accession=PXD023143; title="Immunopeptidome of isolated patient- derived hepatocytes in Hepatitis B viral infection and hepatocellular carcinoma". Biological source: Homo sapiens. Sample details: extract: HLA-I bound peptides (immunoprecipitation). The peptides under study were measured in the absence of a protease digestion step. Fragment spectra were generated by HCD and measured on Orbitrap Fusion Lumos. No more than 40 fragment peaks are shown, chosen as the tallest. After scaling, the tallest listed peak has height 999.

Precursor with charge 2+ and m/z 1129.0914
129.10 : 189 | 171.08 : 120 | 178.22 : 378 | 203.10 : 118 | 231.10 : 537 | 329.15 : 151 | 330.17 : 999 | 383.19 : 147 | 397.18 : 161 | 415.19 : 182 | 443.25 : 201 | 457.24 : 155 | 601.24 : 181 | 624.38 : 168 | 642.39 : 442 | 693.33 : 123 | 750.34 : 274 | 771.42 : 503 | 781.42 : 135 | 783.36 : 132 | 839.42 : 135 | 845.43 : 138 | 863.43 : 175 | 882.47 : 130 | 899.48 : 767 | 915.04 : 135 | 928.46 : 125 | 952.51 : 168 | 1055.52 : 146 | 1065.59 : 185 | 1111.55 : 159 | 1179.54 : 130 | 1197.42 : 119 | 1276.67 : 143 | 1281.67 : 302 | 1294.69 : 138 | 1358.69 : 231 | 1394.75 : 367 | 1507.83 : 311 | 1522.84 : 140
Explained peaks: 693.33 is y7, 750.34 is y8, 863.43 is y9, 1358.69 is y14, 231.10 is b2, 330.17 is b3, 443.25 is b4, 642.39 is b6, 771.42 is b7, 899.48 is b8, 1111.55 is b10, 1281.67 is b12, 1394.75 is b13, 1507.83 is b14, 845.43 is y9-H2O, 1294.69 is y14-CH4SO, 624.38 is b6-H2O, 882.47 is b8-NH3, 203.10 is a2, 329.15 is internal AEQ, 383.19 is internal PDGL, 457.24 is internal KAEQ
Peptide call: TEVIKAEQPDGLILGM[+15.9949]GGQTAL (almost certain)
Molecular formula: C97H165N25O34S
Precursor mass error: +0.5 ppm
Bond coverage: 11 of 21
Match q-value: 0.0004
From protein: Carbamoyl-phosphate synthase [ammonia], mitochondrial (CPS1, P31327)
Organism: Homo sapiens
Order not fixed by the main ion series: T1-E2, K5-A6, P9-D10, G11-L12, M16-L22